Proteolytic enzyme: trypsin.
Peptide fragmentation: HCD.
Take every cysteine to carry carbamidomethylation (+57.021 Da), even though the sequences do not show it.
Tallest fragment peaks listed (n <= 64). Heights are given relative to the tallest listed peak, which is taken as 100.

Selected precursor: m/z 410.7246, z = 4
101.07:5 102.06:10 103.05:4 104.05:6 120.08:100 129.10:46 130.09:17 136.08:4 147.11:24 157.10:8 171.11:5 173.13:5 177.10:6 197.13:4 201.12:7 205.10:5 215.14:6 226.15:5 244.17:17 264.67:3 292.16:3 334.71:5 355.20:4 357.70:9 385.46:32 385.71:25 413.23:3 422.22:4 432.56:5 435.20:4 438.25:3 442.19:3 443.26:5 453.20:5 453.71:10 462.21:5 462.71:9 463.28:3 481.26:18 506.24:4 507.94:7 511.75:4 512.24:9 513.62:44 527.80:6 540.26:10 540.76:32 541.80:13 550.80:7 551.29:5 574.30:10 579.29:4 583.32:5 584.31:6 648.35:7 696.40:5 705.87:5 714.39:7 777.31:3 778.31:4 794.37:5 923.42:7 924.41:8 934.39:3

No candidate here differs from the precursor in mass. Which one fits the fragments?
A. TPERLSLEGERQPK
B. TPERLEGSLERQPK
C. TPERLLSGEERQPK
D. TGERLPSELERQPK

TPERLSLEGERQPK, listed as A. Number of matched b and y ions: 9 for A, 6 for B, 7 for C and 4 for D.

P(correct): 99%
Interpreted peaks:
  129.10 y1-H2O
  513.62 y13+++
  385.46 y13++++
  385.71 y13++++ iso1
  147.11 y1
  481.26 y12+++
  130.09 y1-NH3
  244.17 y2
  102.06 imm(E)
  357.70 y6++
  714.39 y6
  583.32 int(PERLS)
  101.07 imm(Q)
  226.15 y2-H2O
  171.11 a2
  696.40 int(PERLSL)
  355.20 y3-NH3
  422.22 y7++
  264.67 y4++
  438.25 y11+++